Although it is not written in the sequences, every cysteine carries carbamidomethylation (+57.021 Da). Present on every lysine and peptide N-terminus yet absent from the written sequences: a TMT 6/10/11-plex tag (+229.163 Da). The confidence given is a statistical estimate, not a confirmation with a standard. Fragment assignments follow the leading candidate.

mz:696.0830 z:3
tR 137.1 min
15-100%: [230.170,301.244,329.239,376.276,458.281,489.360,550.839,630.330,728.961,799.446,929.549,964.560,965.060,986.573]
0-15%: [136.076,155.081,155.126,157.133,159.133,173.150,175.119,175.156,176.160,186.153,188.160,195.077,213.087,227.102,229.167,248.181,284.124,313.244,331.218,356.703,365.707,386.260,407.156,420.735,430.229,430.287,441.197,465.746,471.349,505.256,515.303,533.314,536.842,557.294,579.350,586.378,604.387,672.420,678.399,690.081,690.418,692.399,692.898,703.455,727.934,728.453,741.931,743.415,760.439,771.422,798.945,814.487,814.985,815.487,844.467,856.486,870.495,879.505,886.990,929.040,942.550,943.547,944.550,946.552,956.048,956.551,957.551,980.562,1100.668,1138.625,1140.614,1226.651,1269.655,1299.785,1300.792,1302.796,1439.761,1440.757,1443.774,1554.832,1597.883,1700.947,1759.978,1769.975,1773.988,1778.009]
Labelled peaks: 376.276 y1 | 489.360 y2 | 604.387 y3 | 703.455 y4 | 929.549 y6 | 986.573 y7 | 672.420 y8²⁺ | 728.961 y9²⁺ | 814.985 y11²⁺ | 879.505 y12²⁺ | 329.239 b1 | 458.281 b2 | 515.303 b3 | 630.330 b4 | 743.415 b5 | 1100.668 b6 | 550.839 b6²⁺ | 579.350 b7²⁺ | 692.399 b9²⁺ | 741.931 b10²⁺ | 1597.883 b11 | 799.446 b11²⁺ | 471.349 y2-H2O | 586.378 y3-H2O | 814.487 y5-H2O | 870.495 y12-H2O²⁺ | 301.244 a1 | 430.287 a2 | 690.081 p-H2O³⁺ | 155.081 GP internal | 227.102 PE internal | 284.124 GPE internal | 441.197 PEVD internal | 230.170 tag ion | 690.418 p-H2O³⁺ 13C | 692.898 b9²⁺ 13C | 815.487 y11²⁺ 13C
Putative peptide: VEGDLKGPEVDIK
Estimated probability: 0.50
Alternative assignments: VEGDLKGPEVDLK 0.50
The I/L forms fit the peaks equally well.
Neutral mass: 2085.227 Da

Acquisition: The specimen is from Homo sapiens. Experimental condition: material: lung tissue; clinical group: never-smoker lung adenocarcinoma without EGFR or ALK alteration; extract: tryptic peptides, high-pH reversed-phase fraction, global proteome; fraction: 10. The proteins had been digested by trypsin. The instrument was Q Exactive, and the fragmentation method was HCD.